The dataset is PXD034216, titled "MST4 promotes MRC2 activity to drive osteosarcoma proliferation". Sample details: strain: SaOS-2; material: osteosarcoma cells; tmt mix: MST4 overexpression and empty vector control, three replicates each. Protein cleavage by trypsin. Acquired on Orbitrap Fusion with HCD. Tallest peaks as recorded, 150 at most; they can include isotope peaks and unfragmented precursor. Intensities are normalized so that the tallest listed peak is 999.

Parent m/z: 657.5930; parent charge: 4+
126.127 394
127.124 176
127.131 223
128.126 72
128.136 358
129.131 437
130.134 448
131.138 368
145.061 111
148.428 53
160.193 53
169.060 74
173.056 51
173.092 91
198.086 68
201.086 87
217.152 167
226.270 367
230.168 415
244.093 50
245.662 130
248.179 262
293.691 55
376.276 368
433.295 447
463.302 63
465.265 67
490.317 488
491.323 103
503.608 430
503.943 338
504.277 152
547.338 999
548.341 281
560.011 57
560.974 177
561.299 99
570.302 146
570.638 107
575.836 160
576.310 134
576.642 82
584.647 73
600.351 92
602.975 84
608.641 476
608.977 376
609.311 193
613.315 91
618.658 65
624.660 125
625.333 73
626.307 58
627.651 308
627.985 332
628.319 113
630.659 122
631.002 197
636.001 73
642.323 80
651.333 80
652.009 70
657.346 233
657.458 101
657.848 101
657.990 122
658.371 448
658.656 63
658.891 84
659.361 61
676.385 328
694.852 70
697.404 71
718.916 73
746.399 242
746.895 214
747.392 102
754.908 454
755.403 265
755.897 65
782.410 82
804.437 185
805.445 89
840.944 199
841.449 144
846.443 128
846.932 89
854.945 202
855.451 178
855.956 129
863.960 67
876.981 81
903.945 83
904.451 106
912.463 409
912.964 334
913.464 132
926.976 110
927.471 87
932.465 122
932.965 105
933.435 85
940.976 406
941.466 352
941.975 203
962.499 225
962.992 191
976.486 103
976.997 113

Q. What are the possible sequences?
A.
1. (+229.16)-RLQQQQRPEDAEDGAEGGGK(+229.16), probability 99%

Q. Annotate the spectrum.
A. y4 at 547.338, y3 at 490.317, b13+++ at 608.641, b10++ at 754.908, reporter ion at 130.134, y2 at 433.295, reporter ion at 129.131, b10+++ at 503.608, intact tag at 230.168, b13++ at 912.463, b14++ at 940.976, reporter ion at 126.127, b13+++ iso1 at 608.977, y1 at 376.276, reporter ion at 131.138, reporter ion at 128.136, b10+++ iso1 at 503.943, b13++ iso1 at 912.964, b14+++ iso1 at 627.985, y5 at 676.385, b14+++ at 627.651, y4 iso1 at 548.341, b10-NH3++ at 746.399, reporter ion at 127.131, b10-NH3++ iso1 at 746.895, b12++ at 854.945, b13+++ iso2 at 609.311, y7 at 804.437, b12++ iso1 at 855.451, reporter ion at 127.124, y2++ at 217.152, b7-NH3++ at 575.836, b10+++ iso2 at 504.277, b12+++ at 570.302, b13++ iso2 at 913.464, y3++ at 245.662, b12++ iso2 at 855.956, b12-NH3++ at 846.443, b14-NH3++ at 932.465, b14+++ iso2 at 628.319, internal-DG-CO at 145.061, b12+++ iso1 at 570.638, b13-NH3++ iso1 at 904.451, b14-NH3++ iso1 at 932.965, b15++ at 976.486, y3 iso1 at 491.323, b10-NH3++ iso2 at 747.392, internal-AE-CO at 173.092, y7 iso1 at 805.445, internal-AE at 201.086, b13-NH3++ at 903.945, b15+++ at 651.333, reporter ion at 128.126, b9++ at 697.404, b9+++ at 465.265, y5-NH3 at 659.361, internal-DG at 173.056, internal-DGA at 244.093

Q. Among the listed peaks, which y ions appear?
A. y1, y2, y3, y4, y5 and y7.

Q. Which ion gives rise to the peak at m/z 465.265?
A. That peak, m/z 465.265, is b9+++: the first 9 residues (RLQQQQRPE), charge 3+.